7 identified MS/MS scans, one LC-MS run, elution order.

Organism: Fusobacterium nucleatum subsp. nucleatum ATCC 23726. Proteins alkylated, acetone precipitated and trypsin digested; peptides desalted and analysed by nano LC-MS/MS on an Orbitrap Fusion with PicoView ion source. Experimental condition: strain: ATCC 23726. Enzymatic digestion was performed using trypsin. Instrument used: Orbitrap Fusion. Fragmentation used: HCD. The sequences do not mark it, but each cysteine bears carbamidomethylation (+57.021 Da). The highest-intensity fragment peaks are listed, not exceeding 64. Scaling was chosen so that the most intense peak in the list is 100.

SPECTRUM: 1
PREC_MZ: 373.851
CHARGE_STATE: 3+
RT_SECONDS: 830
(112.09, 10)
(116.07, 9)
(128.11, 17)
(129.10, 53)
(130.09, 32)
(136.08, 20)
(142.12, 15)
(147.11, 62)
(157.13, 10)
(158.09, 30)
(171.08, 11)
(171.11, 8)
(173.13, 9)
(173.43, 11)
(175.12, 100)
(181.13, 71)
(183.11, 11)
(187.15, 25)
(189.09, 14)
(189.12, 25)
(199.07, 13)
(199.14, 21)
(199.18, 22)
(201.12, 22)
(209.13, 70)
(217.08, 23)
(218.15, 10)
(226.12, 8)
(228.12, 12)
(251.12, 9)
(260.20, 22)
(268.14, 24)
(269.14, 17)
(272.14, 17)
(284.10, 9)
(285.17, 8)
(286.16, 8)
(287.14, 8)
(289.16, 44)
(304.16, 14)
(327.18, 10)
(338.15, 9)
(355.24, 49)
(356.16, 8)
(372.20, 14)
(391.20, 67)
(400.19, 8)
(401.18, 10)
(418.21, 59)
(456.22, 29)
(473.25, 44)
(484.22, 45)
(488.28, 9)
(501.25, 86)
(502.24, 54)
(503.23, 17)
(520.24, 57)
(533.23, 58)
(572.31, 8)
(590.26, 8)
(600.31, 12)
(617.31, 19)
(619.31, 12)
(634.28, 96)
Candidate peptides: {"QRSEVESER": "99%"}
Identified fragments:
imm. R-NH3 112.09
y1-NH3 158.09
y1 175.12
b2-NH3 268.14
b2 285.17
y2-H2O 286.16
y2-NH3 287.14
y2 304.16
b3 372.20
y3 391.20
a4 473.25
b4-NH3 484.22
b4 501.25
y4-H2O 502.24
y4 520.24
b5 600.31
y5 619.31

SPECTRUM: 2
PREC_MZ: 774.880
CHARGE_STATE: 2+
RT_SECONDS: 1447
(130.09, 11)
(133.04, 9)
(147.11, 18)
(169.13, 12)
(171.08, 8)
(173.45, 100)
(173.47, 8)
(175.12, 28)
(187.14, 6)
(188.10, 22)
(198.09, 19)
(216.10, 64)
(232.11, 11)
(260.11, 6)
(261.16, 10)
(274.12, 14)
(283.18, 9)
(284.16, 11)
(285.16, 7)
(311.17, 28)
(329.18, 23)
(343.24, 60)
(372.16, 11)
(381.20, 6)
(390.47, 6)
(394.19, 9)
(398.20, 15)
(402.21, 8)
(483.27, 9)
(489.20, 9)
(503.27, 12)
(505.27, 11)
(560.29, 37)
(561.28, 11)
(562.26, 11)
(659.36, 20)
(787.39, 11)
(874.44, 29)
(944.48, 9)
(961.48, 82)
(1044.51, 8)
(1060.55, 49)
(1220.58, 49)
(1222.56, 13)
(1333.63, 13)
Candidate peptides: {"NTLCVSSQVGCPVK": "99%"}
Identified fragments:
y1-NH3 130.09
imm. C(cam) 133.04
y1 147.11
a2 188.10
b2-H2O 198.09
b2 216.10
int. QVG 285.16
b3-H2O 311.17
b3 329.18
y3 343.24
y4 503.27
y5 560.29
y6 659.36
y8 874.44
y9 961.48
y10 1060.55
y11 1220.58

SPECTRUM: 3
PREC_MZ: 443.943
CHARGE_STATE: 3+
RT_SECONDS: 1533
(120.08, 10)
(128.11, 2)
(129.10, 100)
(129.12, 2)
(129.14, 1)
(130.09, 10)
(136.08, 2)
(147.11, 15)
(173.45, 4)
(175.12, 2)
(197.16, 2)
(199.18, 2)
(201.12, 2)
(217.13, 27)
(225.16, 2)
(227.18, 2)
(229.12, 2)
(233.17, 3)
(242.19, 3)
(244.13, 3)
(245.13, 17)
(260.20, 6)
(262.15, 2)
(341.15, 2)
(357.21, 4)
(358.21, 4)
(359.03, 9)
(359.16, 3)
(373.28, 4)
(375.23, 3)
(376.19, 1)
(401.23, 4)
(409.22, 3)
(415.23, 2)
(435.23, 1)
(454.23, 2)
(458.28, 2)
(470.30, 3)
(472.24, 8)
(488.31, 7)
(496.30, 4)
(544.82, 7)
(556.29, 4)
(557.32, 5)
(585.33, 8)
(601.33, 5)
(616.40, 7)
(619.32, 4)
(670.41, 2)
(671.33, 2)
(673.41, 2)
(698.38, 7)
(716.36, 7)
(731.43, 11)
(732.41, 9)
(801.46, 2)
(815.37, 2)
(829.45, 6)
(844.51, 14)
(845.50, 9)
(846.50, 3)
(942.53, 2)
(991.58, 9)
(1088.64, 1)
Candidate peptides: {"IKPFIDKDIIK": "99%"}
Identified fragments:
imm. F 120.08
y1-H2O 129.10
y1-NH3 130.09
y1 147.11
b2-NH3 225.16
b2 242.19
y2 260.20
y6-H2O++ 357.21
int. PFI 358.21
y3 373.28
y4-H2O 470.30
int. IDKD 472.24
y4 488.31
y8++ 496.30
y9++ 544.82
y5 616.40
int. PFIDKD 716.36
y6 731.43
y7 844.51
y8 991.58
y9 1088.64

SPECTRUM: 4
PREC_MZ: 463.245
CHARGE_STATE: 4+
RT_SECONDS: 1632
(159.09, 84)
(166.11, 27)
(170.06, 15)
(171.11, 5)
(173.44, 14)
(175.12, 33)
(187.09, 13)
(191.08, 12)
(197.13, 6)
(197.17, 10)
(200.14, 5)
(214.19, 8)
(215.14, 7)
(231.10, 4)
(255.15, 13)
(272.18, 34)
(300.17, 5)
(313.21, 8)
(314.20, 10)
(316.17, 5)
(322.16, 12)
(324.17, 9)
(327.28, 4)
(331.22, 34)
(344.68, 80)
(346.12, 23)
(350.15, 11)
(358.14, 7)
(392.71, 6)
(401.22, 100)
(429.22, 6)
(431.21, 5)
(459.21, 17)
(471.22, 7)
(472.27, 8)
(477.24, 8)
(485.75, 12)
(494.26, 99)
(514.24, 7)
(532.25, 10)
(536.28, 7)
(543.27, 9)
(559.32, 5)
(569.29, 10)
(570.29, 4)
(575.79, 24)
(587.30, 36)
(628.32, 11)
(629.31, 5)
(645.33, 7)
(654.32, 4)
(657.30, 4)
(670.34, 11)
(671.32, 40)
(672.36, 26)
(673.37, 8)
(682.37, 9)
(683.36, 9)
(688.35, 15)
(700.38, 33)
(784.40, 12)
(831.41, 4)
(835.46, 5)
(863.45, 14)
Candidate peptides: {"KITEDLYWIGANDRR": "99%"}
Identified fragments:
imm. W 159.09
y2++ 166.11
int. IG 171.11
y1 175.12
int. IT-H2O 197.13
a2 214.19
int. IT 215.14
int. TE 231.10
int. WI-CO 272.18
int. WI 300.17
y2-H2O 313.21
y2-NH3 314.20
y5++ 316.17
int. YW-CO 322.16
y2 331.22
y6++ 344.68
int. TED 346.12
int. YW 350.15
y7-NH3++ 392.71
y7++ 401.22
y3-NH3 429.22
int. ITED 459.21
b4 472.27
y8-NH3++ 485.75
y8++ 494.26
y4-NH3 543.27
b5-H2O 569.29
y9++ 575.79
b5 587.30
y6-H2O 670.34
y6-NH3 671.32
b6-H2O 682.37
b6-NH3 683.36
y6 688.35
b6 700.38
y7-NH3 784.40
a7 835.46
b7 863.45

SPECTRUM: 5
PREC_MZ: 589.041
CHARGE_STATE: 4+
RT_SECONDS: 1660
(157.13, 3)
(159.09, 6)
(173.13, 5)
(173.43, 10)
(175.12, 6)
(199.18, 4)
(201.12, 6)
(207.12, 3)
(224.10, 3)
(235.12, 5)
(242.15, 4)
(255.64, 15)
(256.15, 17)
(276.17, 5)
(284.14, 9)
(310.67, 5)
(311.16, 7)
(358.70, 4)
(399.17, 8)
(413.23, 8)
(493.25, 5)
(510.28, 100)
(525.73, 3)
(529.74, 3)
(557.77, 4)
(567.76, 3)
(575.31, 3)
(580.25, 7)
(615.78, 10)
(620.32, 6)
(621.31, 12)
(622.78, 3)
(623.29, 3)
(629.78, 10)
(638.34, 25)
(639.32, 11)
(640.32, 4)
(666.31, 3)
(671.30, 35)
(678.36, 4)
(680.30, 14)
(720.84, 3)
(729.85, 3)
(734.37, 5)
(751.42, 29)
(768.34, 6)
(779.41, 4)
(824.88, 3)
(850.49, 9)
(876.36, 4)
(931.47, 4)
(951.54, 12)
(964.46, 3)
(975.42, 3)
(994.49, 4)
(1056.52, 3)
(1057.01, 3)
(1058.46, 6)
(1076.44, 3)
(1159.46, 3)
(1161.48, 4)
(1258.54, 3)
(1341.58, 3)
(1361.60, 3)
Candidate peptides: {"GSPWDLDRM(ox)DGGVTVLQPHTR": "90%"}
Identified fragments:
imm. W 159.09
int. VT-CO 173.13
y1 175.12
int. VT 201.12
y3++ 207.12
b3-H2O 224.10
int. PH 235.12
int. LQ 242.15
y4++ 255.64
int. PW-CO 256.15
y2 276.17
int. PW 284.14
y5-H2O++ 310.67
y5-NH3++ 311.16
int. PWD 399.17
y3 413.23
y4-NH3 493.25
y4 510.28
y5-H2O 620.32
y5-NH3 621.31
y5 638.34
y6 751.42
y7 850.49
y8 951.54
y18++ 1056.52

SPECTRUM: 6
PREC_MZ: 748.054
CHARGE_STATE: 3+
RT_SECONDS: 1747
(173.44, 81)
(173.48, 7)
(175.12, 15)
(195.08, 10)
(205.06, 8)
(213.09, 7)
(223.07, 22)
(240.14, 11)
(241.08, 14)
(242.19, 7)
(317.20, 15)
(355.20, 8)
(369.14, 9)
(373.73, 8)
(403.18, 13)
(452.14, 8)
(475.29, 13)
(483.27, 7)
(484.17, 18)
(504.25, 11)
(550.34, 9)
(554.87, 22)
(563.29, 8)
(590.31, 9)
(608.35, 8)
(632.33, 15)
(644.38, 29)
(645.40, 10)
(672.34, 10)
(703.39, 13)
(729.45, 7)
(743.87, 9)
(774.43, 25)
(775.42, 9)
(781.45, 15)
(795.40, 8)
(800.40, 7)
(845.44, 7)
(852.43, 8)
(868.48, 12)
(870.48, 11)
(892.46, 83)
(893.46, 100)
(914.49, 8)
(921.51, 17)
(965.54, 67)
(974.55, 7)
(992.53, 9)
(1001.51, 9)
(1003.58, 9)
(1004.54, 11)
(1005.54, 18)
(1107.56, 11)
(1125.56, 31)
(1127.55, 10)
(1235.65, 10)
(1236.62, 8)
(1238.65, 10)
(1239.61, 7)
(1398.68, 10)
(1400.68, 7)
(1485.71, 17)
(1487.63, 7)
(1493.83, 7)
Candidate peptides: {"KLSSVEISCICPSHGLIWR": "99%"}
Identified fragments:
y1 175.12
b2 242.19
int. SSVE 403.18
y8++ 483.27
y9++ 563.29
y6 781.45
y7 868.48
y8 965.54
y9-H2O 1107.56
y9 1125.56
y10 1238.65
y11 1398.68
y12 1485.71

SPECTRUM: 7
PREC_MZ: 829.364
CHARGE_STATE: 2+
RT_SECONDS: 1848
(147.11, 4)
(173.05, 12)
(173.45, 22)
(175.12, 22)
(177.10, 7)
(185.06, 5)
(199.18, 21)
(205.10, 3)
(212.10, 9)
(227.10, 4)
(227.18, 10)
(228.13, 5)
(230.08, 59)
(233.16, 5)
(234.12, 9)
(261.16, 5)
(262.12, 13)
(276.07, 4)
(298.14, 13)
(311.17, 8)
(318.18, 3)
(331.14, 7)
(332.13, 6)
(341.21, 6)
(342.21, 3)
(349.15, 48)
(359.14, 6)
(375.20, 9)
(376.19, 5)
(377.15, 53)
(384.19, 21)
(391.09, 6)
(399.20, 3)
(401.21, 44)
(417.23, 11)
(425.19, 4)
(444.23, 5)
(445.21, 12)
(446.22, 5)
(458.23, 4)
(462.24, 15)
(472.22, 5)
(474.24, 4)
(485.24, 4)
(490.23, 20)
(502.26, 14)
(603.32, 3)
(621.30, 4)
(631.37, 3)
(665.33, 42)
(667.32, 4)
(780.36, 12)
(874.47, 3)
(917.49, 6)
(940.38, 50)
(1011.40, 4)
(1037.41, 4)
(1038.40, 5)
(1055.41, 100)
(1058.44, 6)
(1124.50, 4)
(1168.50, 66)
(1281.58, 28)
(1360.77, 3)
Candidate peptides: {"DGGFLIDCDYTPER": "99%"}
Identified fragments:
b2 173.05
y1 175.12
int. GF-CO 177.10
int. LI-CO 199.18
int. GF 205.10
int. PE 227.10
int. LI 227.18
b3 230.08
int. FL-CO 233.16
int. FL 261.16
int. GGF 262.12
int. DC 276.07
int. GFL 318.18
a4 349.15
b4-H2O 359.14
int. GGFL 375.20
b4 377.15
y3-NH3 384.19
int. DCD 391.09
y3 401.21
a5 462.24
b5-H2O 472.22
y4-NH3 485.24
b5 490.23
y4 502.26
b6 603.32
y5 665.33
y6 780.36
y7 940.38
y8 1055.41
y9 1168.50
y10 1281.58